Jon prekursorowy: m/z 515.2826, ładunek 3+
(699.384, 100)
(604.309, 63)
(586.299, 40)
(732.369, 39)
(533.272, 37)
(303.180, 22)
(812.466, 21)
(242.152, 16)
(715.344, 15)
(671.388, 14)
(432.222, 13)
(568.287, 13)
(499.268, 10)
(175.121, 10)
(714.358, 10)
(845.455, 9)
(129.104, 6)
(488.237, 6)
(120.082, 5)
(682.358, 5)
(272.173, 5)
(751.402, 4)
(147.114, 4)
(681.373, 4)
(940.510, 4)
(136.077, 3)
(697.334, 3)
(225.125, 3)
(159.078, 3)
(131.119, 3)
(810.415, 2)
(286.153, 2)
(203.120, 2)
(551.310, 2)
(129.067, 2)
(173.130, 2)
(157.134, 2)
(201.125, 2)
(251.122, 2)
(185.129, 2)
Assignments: y1+ = 175.121, y2+ = 303.180, y3+ = 432.222, y4+ = 533.272, y5+ = 604.309, y6+ = 732.369, y7+ = 845.455, b4+ = 499.268, b5+ = 586.299, b6+ = 699.384, b7+ = 812.466, y2-NH3+ = 286.153, y6-H2O+ = 714.358, y6-NH3+ = 715.344, b5-H2O+ = 568.287, b6-H2O+ = 681.373, b6-NH3+ = 682.358, a6+ = 671.388, internal-SI-CO = 173.130, internal-SI = 201.125, internal-LQ = 242.152
ID: RLNDSILQATEQR
Est. probability: 99%
Modifications: none; Formula: C63H110N22O23; Bonds covered: 9 of 12; Protein match: Desmoplakin (DSP, P15924); Location: 1255-1267; Neutral mass: 1542.826 Da

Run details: Sample from Homo sapiens. Precursors were fragmented using HCD.